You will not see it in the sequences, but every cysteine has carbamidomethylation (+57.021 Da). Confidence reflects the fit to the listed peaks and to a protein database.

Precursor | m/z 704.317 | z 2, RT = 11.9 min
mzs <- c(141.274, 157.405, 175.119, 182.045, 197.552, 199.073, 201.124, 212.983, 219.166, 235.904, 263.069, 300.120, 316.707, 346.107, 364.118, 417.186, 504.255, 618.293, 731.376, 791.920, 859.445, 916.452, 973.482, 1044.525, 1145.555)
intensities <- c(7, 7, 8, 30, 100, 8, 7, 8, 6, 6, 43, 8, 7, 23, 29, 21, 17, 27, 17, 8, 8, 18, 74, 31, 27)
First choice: DM(+15.99)TAGGQINSNQR
Estimated confidence: very strong, 99%
Calculated mass: 1406.6208 Da; Matched intensity: 62%; Bonds covered: 9 of 12; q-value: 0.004; Protein's organism: Mus musculus; Residues the ladder does not order: D1-M2, S10-Q12
Explained peaks: 175.119 is y1+; 199.073 is b2-CH4SO+; 263.069 is b2+; 300.120 is b3-CH4SO+; 346.107 is b3-H2O+; 364.118 is b3+; 504.255 is y4+; 618.293 is y5+; 731.376 is y6+; 859.445 is y7+; 916.452 is y8+; 973.482 is y9+; 1044.525 is y10+; 1145.555 is y11+

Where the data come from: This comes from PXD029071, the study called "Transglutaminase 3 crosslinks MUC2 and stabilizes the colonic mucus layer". In terms of species, the sample is from Mus musculus. The sample: strain: C57BL/6N; material: colonic mucus, MUC2 gel band; genotype: wild type. Proteins were subjected to digestion with trypsin. Acquired on Q Exactive HF.